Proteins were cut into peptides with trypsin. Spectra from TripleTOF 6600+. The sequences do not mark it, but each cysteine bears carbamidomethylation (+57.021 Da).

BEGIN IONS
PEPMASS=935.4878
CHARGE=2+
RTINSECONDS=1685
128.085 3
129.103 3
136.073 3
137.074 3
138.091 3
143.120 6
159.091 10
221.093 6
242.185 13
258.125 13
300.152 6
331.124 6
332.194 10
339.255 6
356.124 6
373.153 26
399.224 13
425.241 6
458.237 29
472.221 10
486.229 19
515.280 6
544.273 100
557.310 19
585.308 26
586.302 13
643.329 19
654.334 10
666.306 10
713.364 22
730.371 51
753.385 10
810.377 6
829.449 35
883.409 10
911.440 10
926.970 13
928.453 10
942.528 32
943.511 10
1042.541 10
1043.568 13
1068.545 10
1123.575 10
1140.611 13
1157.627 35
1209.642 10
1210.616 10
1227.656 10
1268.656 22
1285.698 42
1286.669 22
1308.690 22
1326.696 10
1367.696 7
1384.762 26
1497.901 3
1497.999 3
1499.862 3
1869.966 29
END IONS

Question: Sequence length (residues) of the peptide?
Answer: The peptide is 17 residues long.

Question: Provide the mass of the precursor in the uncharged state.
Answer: Neutral mass = 2 × (m/z − 1.00728) = 1868.961 Da.

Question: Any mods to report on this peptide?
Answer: No, none to report.

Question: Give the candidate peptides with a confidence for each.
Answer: WADLVQNTLVSVPDANK 99%

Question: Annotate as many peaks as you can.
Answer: 129.10 -> y1-H2O, 159.09 -> W immonium, 258.13 -> b2, 332.19 -> y3, 373.15 -> b3, 399.22 -> internal-ADLV, 486.23 -> b4, 544.27 -> y5, 557.31 -> a5, 585.31 -> b5, 643.33 -> y6, 713.36 -> b6, 730.37 -> y7, 810.38 -> b7-NH3, 829.45 -> y8, 911.44 -> b8-NH3, 926.97 -> prec-NH3^2, 928.45 -> b8, 942.53 -> y9, 1043.57 -> y10, 1123.58 -> b10-NH3, 1140.61 -> b10, 1157.63 -> y11, 1209.64 -> b11-H2O, 1210.62 -> b11-NH3, 1227.66 -> b11, 1268.66 -> y12-NH3, 1285.70 -> y12, 1308.69 -> b12-H2O, 1326.70 -> b12, 1367.70 -> y13-NH3, 1384.76 -> y13